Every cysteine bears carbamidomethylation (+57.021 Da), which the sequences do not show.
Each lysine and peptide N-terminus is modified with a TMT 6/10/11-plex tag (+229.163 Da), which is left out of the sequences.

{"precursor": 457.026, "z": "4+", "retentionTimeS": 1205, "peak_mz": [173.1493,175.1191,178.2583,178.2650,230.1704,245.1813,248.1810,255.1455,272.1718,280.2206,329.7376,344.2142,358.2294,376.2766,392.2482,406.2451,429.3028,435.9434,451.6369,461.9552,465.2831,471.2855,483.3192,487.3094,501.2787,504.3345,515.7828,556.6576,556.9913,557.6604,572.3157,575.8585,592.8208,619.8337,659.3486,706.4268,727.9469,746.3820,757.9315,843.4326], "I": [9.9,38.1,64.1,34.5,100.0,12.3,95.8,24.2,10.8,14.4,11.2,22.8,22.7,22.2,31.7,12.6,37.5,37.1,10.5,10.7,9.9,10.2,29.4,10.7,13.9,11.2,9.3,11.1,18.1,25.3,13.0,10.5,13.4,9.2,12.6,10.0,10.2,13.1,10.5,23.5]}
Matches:
1) KAPARPSSASAAPR: 99%
Intensity explained: 36% | Bond coverage: 10 of 13 | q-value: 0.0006 | Precursor neutral mass: 1824.075 Da | Residues the ladder does not order: P3-R5
Peak assignments: 230.1704 [intact tag] | 175.1191 [y1] | 483.3192 [b5-NH3 2+] | 255.1455 [y2-NH3] | 843.4326 [y9] | 501.2787 [y5] | 746.3820 [y8] | 572.3157 [y6] | 659.3486 [y7] | 329.7376 [b2 2+] | 272.1718 [y2] | 471.2855 [b10 3+] | 706.4268 [b10 2+] | 619.8337 [y13 2+]

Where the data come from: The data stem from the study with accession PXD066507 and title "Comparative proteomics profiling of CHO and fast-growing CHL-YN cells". The biological source of the sample is Cricetulus griseus. Recorded for this sample: tmt channels: CHO-K1-IgG cells, CHL-YN-IgG cells, lung tissue (triplicates); fraction: 24. The enzyme used for digestion was trypsin. The mass spectrometer used was Orbitrap Fusion Lumos, with HCD as the fragmentation method.